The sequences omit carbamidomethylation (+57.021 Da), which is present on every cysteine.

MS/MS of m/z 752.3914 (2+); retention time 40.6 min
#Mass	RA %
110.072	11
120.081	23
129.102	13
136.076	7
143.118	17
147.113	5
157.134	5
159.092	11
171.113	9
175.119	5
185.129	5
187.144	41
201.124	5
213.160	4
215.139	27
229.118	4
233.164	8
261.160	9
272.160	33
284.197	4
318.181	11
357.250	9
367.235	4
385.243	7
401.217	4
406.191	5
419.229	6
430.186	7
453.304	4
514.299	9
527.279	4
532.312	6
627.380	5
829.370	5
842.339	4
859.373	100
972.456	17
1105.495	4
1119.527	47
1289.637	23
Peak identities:
ion	m/z
y1	175.119
y7	859.373
y7(2+)	430.186
y8	972.456
y9	1119.527
y11	1289.637
b2	215.139
b3	272.160
b4	385.243
b5	532.312
y7-17	842.339
b4-18	367.235
b5-18	514.299
b6-18	627.380
a2	187.144
a4	357.250
internal IG-28	143.118
internal IG	171.113
internal IF-28	233.164
internal IF	261.160
internal IGI	284.197
internal GIF	318.181
imm. F	120.081
Peptide call: TIGIFIPNECSPR
Posterior probability: 0.90
Modifications: only the fixed ones; Chemical formula: C66H106N18O20S; Mass error: +8.7 ppm; Explained intensity: 81%; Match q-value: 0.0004; Protein: Dihydroorotate dehydrogenase B (NAD(+)), catalytic subunit (ANACAC_02954, B0MHJ2); Species: Anaerostipes caccae; Precursor neutral mass: 1502.768 Da; Order taken from the database: T1-I2, P7-P12

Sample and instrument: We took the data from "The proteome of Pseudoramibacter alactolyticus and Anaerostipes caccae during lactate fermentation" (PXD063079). Species in the dataset: Anaerostipes caccae and Pseudoramibacter alactolyticus. Mid-exponential cell pellets lysed by bead beating in deoxycholate/B-PER, TCA precipitation, reduction/alkylation, trypsin digestion, C18 tip cleanup; label-free nanoLC-MS/MS on Q Exactive, C18, positive mode, Top10 DDA. Conditions of this sample: material: cells; time: mid-exponential phase. Peptides were produced with trypsin as the protease. Mass spectrometer Q Exactive, fragmentation HCD.